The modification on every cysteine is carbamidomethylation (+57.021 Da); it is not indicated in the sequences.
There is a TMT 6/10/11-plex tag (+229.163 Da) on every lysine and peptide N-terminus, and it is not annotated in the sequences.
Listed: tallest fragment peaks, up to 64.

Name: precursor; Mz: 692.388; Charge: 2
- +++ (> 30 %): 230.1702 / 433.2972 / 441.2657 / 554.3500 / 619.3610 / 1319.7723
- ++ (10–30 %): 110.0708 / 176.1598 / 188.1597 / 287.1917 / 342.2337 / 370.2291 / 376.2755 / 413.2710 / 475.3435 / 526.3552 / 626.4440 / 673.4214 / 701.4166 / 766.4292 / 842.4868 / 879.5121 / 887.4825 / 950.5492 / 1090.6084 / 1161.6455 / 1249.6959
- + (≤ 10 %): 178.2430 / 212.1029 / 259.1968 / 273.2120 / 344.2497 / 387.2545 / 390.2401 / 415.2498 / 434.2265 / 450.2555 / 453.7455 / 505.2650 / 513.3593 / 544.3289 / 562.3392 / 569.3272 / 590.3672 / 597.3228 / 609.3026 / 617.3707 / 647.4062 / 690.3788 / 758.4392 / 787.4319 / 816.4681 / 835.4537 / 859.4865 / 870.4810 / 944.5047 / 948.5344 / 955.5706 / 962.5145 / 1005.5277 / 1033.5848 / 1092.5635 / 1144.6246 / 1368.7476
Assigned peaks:
ion	m/z
y1+	376.28
y2+	433.30
y3+	562.34
y4+	619.36
y5+	766.43
y6+	879.51
y7+	950.55
b1+	287.19
b2+	434.23
b3+	505.27
y3-H2O+	544.33
y8-CH4SO+	1033.58
b2-CH4SO+	370.23
b3-CH4SO+	441.27
b4-CH4SO+	554.35
b5-CH4SO+	701.42
b6-CH4SO+	758.44
b7-CH4SO+	887.48
b8-CH4SO+	944.50
a1+	259.20
whole tag	230.17
Best match: GM(+15.99)ALFGEGK
Certainty: 0.99
Molecular formula: C56[13C]8H104N12[15N]2O17S
Intensity explained: 48%
Observed mass: 1382.761 Da
Order taken from the database: none

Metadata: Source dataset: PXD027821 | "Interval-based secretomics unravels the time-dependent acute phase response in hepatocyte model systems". The analysed material came from Homo sapiens. Experimental condition: material: secretome (cell culture supernatant). The protease used was trypsin. The instrument used was Q Exactive.